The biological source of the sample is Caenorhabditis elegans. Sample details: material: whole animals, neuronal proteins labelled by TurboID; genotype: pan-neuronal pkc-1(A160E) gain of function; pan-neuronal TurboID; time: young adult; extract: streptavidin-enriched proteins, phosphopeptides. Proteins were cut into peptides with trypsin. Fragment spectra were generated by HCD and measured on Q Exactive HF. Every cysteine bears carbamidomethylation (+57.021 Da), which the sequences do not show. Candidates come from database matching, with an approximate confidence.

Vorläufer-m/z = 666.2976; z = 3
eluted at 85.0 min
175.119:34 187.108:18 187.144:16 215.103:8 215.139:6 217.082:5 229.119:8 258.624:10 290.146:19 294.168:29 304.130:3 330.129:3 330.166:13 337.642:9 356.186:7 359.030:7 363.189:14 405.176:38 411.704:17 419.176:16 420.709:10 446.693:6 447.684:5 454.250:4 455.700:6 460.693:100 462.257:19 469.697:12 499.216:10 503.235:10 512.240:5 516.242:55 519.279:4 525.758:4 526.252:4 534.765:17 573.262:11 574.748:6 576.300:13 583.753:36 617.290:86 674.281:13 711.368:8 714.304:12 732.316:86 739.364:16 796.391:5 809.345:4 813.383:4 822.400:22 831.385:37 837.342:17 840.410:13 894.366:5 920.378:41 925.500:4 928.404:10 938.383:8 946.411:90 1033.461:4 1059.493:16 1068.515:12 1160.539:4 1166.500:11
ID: RHS[+79.9663]VGGYTIDVDTPEDR
Est. probability: 0.99
Mods: phosphorylation on S3
Chemical formula: C80H126N25O33P
Calculated mass: 1995.8687 Da
Precursor mass error: +1.1 ppm
Explained intensity: 85%
Bonds covered: 11 of 16
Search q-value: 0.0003
Source protein: RIIa domain-containing protein (CELE_F39H12.3, Q20199)
Precursor neutral mass: 1995.871 Da
Residues the ladder does not order: R1-H2, S3-G6, P14-E15
Labelled peaks: 460.693 (b8-18^2), 946.411 (y8), 732.316 (y6), 617.290 (y5), 516.242 (y4), 920.378 (b8-18), 831.385 (y7), 583.753 (b10^2), 175.119 (y1), 294.168 (b2), 462.257 (b4-98), 290.146 (y2), 187.108 (int DV-28), 534.765 (b10-98^2), 837.342 (b7), 1059.493 (y9), 187.144 (int TI-28), 419.176 (b7^2), 739.364 (b7-98), 363.189 (b3-98), 330.166 (int TID), 840.410 (b8-98), 674.281 (b6), 576.300 (b6-98), 1068.515 (b10-98), 714.304 (y6-18), 469.697 (b8^2), 1166.500 (b10), 928.404 (y8-18), 499.216 (y4-17), 258.624 (y4^2), 420.709 (b8-98^2), 337.642 (b6^2), 215.103 (int DV), 229.119 (int ID), 938.383 (b8), 574.748 (b10-18^2), 215.139 (int TI), 217.082 (int DT), 1160.539 (y10), 1033.461 (b9-18), 809.345 (a7), 519.279 (b5-98), 330.129 (int DVD)